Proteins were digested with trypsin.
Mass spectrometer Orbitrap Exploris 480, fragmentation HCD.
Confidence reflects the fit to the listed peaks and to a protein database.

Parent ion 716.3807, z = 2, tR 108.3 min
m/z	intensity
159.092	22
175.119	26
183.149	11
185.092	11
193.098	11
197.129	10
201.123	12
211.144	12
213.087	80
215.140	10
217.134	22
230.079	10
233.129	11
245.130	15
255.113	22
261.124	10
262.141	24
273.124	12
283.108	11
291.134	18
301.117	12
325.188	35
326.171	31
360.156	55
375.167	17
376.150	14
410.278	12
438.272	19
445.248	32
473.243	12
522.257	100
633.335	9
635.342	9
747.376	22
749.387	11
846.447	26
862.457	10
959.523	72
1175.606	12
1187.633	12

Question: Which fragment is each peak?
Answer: 262.14 y2, 522.26 y4, 635.34 y5, 749.39 y6, 959.52 y8, 1187.63 y10, 245.13 b2, 360.16 b3, 473.24 b4, 217.13 a2, 445.25 a4, 325.19 int(PLN), 326.17 int(PDL), 376.15 int(PYD), 438.27 int(LPLN)

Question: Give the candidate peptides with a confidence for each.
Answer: FPDLPLNIPYDK, probability 0.99

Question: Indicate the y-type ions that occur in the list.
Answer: y2, y4, y5, y6, y8 and y10.